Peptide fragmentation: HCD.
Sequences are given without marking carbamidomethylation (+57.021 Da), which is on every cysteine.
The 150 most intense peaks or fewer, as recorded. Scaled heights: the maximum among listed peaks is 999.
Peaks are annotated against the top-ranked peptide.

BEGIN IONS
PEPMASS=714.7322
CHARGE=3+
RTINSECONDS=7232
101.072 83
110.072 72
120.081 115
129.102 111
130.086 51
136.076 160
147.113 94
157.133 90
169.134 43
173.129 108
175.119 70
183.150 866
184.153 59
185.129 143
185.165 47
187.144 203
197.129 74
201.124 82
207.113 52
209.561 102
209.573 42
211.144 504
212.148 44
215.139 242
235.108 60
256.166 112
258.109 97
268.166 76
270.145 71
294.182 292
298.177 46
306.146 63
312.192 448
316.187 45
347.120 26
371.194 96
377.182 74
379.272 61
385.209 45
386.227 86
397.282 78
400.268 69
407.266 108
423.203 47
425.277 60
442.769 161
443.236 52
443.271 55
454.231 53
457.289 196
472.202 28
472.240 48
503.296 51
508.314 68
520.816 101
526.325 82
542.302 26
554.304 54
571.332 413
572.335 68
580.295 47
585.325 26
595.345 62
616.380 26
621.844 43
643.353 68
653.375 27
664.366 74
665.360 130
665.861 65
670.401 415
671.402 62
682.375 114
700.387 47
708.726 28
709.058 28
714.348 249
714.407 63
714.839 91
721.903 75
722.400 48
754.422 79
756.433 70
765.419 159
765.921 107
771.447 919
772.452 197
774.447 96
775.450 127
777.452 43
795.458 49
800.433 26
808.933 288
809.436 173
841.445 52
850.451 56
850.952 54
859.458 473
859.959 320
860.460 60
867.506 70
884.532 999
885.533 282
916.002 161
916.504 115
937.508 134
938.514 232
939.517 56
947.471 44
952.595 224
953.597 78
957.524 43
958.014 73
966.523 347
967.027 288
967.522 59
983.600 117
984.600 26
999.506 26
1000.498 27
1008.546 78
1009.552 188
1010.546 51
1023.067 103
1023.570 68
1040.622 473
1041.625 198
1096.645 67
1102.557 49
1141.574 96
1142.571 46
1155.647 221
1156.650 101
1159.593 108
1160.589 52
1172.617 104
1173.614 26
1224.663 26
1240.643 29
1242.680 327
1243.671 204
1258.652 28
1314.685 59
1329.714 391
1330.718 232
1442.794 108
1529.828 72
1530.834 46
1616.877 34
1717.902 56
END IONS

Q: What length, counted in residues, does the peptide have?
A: The peptide is 21 residues long.

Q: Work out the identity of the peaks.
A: 884.53 y8, 771.45 y7, 183.15 a2, 211.14 b2, 859.46 y17(2+), 1040.62 y10, 312.19 b3, 670.40 y6, 571.33 y5, 1329.71 y13, 966.52 y19(2+), 1242.68 y12, 859.96 y17(2+) isotope, 294.18 b3-18, 808.93 y16(2+), 967.03 y19(2+) isotope, 885.53 y8 isotope, 215.14 internal-LT, 1330.72 y13 isotope, 1155.65 y11, 187.14 internal-LT-28, 1041.63 y10 isotope, 772.45 y7 isotope, 457.29 y4, 809.44 y16(2+) isotope, 442.77 y8(2+), 916.00 y18(2+), 765.42 y15(2+), 665.36 y13(2+), 983.60 y9, 916.50 y18(2+) isotope, 682.38 b7-18, 129.10 y1-18, 173.13 internal-SL-28, 1159.59 b12, 1442.79 y14, 407.27 b4-18, 765.92 y15(2+) isotope, 1023.07 y20(2+), 520.82 y10(2+), 1156.65 y11 isotope, 1141.57 b12-18, 147.11 y1, 386.23 y7(2+), 201.12 internal-SL, 526.33 b5, 754.42 y7-17, 397.28 a4, 721.90 y14(2+), 197.13 internal-LT-18, 958.01 y19-17(2+), 1529.83 y15, 867.51 y8-17, 400.27 y3, 1023.57 y20(2+) isotope, 572.34 y5 isotope, 508.31 b5-18, 665.86 y13(2+) isotope, 671.40 y6 isotope, 595.35 b6-18, 425.28 b4, 860.46 y17(2+) 2nd isotope, 967.52 y19(2+) 2nd isotope, 184.15 a2 isotope, 1717.90 y17, 850.45 y17-18(2+), 443.27 y8(2+) isotope, 850.95 y17-18(2+) isotope, 554.30 y5-17, 1160.59 b12 isotope, 130.09 y1-17, 795.46 b8-18, 1102.56 b11, 722.40 y14(2+) isotope, 700.39 b7, 298.18 internal-TIT-18, 1142.57 b12-18 isotope, 1530.83 y15 isotope, 385.21 internal-DGVL, 316.19 internal-TIT, 212.15 b2 isotope, 621.84 y12(2+), 957.52 y19-18(2+), 1240.64 b13-18, 1258.65 b13, 709.06 prec-18(3+) isotope, 708.73 prec-18(3+), 653.38 y6-17, 984.60 y9 isotope, 1224.66 y12-18, 347.12 internal-SSDG

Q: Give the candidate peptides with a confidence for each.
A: PLTITSSLSSDGVLTVNGPRK
Confidence: 0.99

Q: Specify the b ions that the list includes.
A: b2, b3, b4, b5, b7, b11, b12 and b13.

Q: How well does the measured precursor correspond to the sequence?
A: Theory gives m/z 714.7303; the error is then +2.6 ppm.

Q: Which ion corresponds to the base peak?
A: mz=884.532; ion=y8; description=the last 8 residues (LTVNGPRK), charge 1+

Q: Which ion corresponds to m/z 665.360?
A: Ion y13(2+) is the peak at m/z 665.360: the last 13 residues (SSDGVLTVNGPRK), charge 2+.